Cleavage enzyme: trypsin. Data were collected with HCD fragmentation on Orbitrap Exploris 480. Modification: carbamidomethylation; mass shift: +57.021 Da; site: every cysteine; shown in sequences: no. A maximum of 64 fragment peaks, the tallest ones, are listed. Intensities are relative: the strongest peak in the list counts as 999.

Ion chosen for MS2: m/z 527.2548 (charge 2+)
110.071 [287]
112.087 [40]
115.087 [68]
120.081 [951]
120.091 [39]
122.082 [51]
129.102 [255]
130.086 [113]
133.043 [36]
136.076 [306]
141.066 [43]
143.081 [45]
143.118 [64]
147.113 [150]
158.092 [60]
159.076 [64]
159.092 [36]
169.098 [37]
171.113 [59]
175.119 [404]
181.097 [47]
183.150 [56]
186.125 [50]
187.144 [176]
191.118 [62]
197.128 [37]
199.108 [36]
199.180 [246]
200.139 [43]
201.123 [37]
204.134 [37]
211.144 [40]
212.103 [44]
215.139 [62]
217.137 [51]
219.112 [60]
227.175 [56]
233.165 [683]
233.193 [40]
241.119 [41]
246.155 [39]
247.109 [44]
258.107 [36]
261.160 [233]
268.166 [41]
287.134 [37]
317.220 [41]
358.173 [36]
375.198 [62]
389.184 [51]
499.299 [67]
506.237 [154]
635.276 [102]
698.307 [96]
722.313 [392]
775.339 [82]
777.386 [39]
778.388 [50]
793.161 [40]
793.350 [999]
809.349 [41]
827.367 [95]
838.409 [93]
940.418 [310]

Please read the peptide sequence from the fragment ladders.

Since the precursor at m/z 527.2548 has charge 2+, its neutral mass is 1052.495 Da.

The y series is read from the C-terminus and starts from water plus a proton (19.018):
y1 175.119: +156.101 = R
y3 375.198: +200.079 = a gap that could be A + E
y4 506.237: +131.039 = M
y5 635.276: +129.039 = E
y6 722.313: +87.037 = S
y7 793.350: +71.037 = A
y8 940.418: +147.068 = F
How far from the last y ion to MH+? 113.08 = L/I

So far the sequence reads LFASEM[200.079]R, with masses in place of the unread parts. L = Leu or Ile.

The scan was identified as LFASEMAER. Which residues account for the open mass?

200.079 Da is AE, whose residues add up to 200.080.
Peptide mass: 1052.496 Da (calculated).

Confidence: near certain, 99%
Assigned peaks: y7 at 793.350, imm. F at 120.081, a2 at 233.165, y1 at 175.119, y6 at 722.313, y8 at 940.418, b2 at 261.160, y4 at 506.237, y5 at 635.276, y7-18 at 775.339, int AS at 159.076, y3 at 375.198, int FA-28 at 191.118, int FA at 219.112, y1-17 at 158.092, int AS-18 at 141.066, imm. R-17 at 112.087, y2-17 at 287.134, y3-17 at 358.173